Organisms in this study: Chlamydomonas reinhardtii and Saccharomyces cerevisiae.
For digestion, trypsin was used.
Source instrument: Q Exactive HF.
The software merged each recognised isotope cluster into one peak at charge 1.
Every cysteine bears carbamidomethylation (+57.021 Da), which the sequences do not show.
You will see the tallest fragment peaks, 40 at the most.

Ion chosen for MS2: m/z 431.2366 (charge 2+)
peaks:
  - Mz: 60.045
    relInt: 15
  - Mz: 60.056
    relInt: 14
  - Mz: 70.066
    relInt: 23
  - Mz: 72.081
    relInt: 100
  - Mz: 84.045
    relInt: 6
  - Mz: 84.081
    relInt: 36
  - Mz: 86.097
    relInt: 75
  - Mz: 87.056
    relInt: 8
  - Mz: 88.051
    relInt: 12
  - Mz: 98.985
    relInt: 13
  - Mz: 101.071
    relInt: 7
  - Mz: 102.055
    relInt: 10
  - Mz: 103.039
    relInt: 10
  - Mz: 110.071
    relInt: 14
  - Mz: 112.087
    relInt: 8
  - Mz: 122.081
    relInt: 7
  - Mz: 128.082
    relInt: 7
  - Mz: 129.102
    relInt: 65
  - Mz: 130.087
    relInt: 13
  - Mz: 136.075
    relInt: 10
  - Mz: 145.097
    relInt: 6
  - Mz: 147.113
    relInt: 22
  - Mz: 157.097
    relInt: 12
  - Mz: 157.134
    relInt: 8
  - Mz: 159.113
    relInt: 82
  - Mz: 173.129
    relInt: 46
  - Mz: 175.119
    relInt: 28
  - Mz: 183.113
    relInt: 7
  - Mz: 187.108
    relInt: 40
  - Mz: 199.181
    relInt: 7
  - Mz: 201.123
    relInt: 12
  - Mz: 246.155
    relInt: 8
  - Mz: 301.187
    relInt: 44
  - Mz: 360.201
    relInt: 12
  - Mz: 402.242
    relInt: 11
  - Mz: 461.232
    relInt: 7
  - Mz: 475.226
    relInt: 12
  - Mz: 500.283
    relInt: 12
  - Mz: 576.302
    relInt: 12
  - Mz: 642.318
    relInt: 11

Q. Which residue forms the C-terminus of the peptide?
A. That is lysine (K).

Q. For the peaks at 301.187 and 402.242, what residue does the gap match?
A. The residue mass of threonine (T) is 101.048, which matches the gap of 101.055.

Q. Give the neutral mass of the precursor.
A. 860.459 Da, found by subtracting 1.00728 from the m/z and multiplying the difference by 2.

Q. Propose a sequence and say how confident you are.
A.
1. VSVSSTPGK, 99%

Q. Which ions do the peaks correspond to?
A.
60.045 → imm(S)
70.066 → imm(P)
72.081 → imm(V)
84.081 → imm(K-NH3)
129.102 → y1-H2O
130.087 → y1-NH3
147.113 → y1
159.113 → a2
187.108 → b2
301.187 → y3
402.242 → y4
576.302 → y6